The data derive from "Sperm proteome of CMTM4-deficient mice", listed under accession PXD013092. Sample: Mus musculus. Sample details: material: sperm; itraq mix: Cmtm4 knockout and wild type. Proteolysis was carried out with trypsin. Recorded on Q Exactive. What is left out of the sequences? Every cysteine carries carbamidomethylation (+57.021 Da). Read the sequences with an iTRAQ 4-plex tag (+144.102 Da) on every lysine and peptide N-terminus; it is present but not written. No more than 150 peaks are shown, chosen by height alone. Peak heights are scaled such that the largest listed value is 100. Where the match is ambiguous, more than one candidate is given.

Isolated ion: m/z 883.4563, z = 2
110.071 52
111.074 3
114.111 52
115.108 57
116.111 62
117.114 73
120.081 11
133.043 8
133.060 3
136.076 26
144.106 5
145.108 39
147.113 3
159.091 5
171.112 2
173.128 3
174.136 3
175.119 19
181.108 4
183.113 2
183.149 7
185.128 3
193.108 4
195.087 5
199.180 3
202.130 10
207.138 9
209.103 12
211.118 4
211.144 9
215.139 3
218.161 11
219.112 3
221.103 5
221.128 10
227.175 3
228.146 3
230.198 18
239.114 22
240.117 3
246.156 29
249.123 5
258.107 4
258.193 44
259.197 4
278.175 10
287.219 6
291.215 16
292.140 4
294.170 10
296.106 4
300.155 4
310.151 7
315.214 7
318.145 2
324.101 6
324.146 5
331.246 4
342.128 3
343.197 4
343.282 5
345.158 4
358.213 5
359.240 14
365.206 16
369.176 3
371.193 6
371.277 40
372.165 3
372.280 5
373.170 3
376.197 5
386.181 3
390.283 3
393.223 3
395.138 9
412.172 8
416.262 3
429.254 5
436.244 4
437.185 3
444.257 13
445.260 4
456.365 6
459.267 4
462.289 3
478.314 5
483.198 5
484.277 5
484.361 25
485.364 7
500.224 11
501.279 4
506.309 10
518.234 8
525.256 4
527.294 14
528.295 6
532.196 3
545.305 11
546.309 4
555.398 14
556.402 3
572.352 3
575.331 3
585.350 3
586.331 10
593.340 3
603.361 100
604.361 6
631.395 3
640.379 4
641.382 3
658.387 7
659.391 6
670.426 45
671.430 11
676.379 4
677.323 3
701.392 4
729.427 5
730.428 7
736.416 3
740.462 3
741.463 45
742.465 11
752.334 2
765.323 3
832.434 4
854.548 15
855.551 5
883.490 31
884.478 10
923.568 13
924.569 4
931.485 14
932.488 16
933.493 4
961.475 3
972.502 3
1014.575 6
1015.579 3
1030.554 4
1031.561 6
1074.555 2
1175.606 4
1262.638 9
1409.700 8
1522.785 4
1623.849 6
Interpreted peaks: 133.060 -> y1, 518.234 -> y4, 752.334 -> y6, 258.193 -> b1, 371.277 -> b2, 484.361 -> b3, 555.398 -> b4, 670.426 -> b5, 741.463 -> b6, 854.548 -> b7, 1014.575 -> b8, 500.224 -> y4-H2O, 230.198 -> a1, 343.282 -> a2, 456.365 -> a3, 258.107 -> ADA internal, 292.140 -> AHT-H2O internal, 300.155 -> LAD internal, 310.151 -> AHT internal, 345.158 -> ALC internal, 371.193 -> LADA internal, 372.165 -> YAH internal, 386.181 -> HTF internal, 395.138 -> CYA internal, 437.185 -> LCY internal, 532.196 -> CYAH internal, 110.071 -> H immonium, 120.081 -> F immonium, 133.043 -> C(cam) immonium, 136.076 -> Y immonium, 145.108 -> tag ion, 114.111 -> reporter, 115.108 -> reporter, 116.111 -> reporter, 117.114 -> reporter, 111.074 -> H immonium isotope, 259.197 -> b1 isotope, 372.280 -> b2 isotope, 485.364 -> b3 isotope, 556.402 -> b4 isotope, 671.430 -> b5 isotope, 742.465 -> b6 isotope, 855.551 -> b7 isotope, 1015.579 -> b8 isotope
Plausible peptides:
* LILADALCYAHTFN | high, 99%
Mass error: -0.6 ppm; Share of listed intensity explained: 50%; Protein: Cytosol aminopeptidase (Lap3, Q9CPY7); Neutral mass: 1764.898 Da; Cleavage: one end was not made by the enzyme; Residues the ladder does not order: Y9-A10, H11-F13